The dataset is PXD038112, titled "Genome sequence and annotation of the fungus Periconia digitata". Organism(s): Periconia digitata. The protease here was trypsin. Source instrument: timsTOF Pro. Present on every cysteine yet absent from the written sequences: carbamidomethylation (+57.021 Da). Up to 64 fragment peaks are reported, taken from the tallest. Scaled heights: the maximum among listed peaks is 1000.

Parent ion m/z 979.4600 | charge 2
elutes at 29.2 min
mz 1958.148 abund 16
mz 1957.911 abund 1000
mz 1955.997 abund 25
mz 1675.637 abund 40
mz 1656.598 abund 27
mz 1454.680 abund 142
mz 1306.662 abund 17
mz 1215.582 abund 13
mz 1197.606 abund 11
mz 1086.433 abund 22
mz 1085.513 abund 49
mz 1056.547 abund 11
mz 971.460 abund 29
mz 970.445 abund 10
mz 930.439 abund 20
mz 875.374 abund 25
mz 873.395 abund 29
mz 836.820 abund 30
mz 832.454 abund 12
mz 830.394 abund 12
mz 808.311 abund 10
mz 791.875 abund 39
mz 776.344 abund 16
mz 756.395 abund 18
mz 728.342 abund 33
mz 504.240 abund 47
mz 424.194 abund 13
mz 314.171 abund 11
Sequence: LDFQPGSQPLNGDEGDIR
Estimated probability: 0.90
Chemical formula: C83H128N24O31
Precursor error: -6.3 ppm
Matched intensity: 80%
Backbone bonds with an ion: 6 of 17
Neutral mass: 1956.905 Da
Order not shown by the fragments: L1-F3, P5-Q8, G12-R18
Marked peaks: 875.374 y_8, 1085.513 y_10, 1454.680 y_14, 791.875 y_15++, 504.240 b_4, 873.395 b_8, 970.445 b_9, 1197.606 b_11, 971.460 y_9-NH3, 1957.911 parent